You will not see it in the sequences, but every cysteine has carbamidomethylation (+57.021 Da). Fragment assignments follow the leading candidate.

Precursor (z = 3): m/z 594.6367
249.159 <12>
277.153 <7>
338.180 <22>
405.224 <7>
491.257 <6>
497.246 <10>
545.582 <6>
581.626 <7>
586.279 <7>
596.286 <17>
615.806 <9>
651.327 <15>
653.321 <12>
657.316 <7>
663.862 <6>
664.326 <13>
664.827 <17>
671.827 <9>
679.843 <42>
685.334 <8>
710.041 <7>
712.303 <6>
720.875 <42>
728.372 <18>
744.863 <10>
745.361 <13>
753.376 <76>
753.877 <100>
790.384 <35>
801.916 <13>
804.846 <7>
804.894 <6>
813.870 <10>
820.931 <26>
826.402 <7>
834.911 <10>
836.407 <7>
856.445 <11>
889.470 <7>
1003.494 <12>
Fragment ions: 753.877 = y(13)(2+) iso1 | 753.376 = y(13)(2+) | 679.843 = y(12)(2+) | 790.384 = y(6) | 338.180 = y(2) | 651.327 = y(11)(2+) | 745.361 = y(13)-NH3(2+) iso1 | 249.159 = a(2) | 1003.494 = y(8) | 653.321 = y(5) | 744.863 = y(13)-NH3(2+) | 834.911 = y(14)(2+) | 615.806 = y(10)(2+) | 826.402 = y(14)-NH3(2+) | 277.153 = b(2)
Candidates: {"LYFGANLNVHVTDYR": "confident"}
Molecular formula: C82H120N22O23
Precursor error: -0.8 ppm
Matched intensity: 58%
Cleavages seen: 9 of 14

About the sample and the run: Derived from Flavobacterium sp. F52. Recorded for this sample: strain: DSM2064 (UW101); material: whole cells; medium: minimal A medium with xyloglucan. The digesting enzyme was trypsin. The mass spectrometer used for acquisition was Orbitrap Fusion.